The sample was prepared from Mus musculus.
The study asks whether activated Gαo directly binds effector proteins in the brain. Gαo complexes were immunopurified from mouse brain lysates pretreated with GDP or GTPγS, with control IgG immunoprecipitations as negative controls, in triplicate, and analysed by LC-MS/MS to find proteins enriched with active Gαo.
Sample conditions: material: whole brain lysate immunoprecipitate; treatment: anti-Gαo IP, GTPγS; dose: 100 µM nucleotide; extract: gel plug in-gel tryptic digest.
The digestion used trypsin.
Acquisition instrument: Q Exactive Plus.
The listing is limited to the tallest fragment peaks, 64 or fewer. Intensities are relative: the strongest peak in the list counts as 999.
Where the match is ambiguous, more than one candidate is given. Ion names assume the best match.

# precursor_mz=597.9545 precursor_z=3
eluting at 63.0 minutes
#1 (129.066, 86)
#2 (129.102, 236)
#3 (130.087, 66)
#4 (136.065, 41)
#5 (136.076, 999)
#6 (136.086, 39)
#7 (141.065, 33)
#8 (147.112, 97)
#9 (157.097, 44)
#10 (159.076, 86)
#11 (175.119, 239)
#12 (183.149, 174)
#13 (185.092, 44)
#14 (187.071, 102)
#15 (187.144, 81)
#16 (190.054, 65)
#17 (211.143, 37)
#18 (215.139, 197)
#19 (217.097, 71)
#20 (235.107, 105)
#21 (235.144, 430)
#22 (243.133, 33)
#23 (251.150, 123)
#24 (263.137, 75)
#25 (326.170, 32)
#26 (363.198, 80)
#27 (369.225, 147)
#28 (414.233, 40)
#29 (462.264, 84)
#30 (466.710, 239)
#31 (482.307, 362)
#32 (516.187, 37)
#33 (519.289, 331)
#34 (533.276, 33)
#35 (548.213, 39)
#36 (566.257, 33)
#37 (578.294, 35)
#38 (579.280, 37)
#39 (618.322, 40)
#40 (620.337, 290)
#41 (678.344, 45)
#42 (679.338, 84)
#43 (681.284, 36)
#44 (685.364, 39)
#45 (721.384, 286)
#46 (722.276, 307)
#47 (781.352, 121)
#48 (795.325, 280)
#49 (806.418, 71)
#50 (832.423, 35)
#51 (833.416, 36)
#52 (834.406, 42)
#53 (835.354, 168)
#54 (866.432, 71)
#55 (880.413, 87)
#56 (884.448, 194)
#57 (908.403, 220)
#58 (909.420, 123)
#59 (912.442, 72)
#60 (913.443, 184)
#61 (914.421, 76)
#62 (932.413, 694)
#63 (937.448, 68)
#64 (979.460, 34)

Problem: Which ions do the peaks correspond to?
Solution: y1 at 175.119, y3 at 363.198, y4 at 462.264, y5 at 519.289, y6 at 620.337, y7 at 721.384, y8 at 884.448, b2 at 251.150, b5 at 566.257, b6 at 681.284, b8 at 795.325, b9 at 908.403, y8-H2O at 866.432, a9 at 880.413, immonium Y at 136.076

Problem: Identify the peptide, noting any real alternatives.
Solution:
1. IHEDAN(deam)GGIYTTGVTSR, confident

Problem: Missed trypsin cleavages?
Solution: No missed sites.

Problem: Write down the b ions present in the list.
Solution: b2, b5, b6, b8 and b9.